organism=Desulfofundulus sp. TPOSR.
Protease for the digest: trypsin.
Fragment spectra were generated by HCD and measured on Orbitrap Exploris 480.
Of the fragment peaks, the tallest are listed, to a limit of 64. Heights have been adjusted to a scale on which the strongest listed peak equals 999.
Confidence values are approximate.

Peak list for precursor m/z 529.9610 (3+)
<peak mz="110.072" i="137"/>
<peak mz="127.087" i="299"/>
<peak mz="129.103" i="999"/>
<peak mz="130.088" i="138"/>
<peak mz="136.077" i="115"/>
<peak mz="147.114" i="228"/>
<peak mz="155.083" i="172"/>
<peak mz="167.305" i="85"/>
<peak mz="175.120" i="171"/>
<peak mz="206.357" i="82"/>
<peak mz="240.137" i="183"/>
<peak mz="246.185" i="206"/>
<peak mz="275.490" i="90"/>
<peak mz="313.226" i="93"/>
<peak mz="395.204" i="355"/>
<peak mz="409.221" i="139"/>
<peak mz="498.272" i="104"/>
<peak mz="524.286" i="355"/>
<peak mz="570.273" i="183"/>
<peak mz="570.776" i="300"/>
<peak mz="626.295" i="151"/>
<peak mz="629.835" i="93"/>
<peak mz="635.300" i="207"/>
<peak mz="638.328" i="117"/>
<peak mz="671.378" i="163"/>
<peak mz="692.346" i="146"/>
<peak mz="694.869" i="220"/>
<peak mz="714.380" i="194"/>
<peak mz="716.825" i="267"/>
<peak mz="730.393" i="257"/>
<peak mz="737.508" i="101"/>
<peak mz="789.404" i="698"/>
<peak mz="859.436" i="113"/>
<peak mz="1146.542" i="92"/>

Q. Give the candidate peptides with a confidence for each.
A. KALETQKPTSEEVK 99%

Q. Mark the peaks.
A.
129.10  y(1)-H2O
130.09  y(1)-NH3
147.11  y(1)
246.19  y(2)
313.23  b(3)
395.20  y(7)++
524.29  p-NH3+++
638.33  y(11)++
671.38  b(6)
692.35  y(6)
694.87  y(12)++
730.39  y(13)++
789.40  y(7)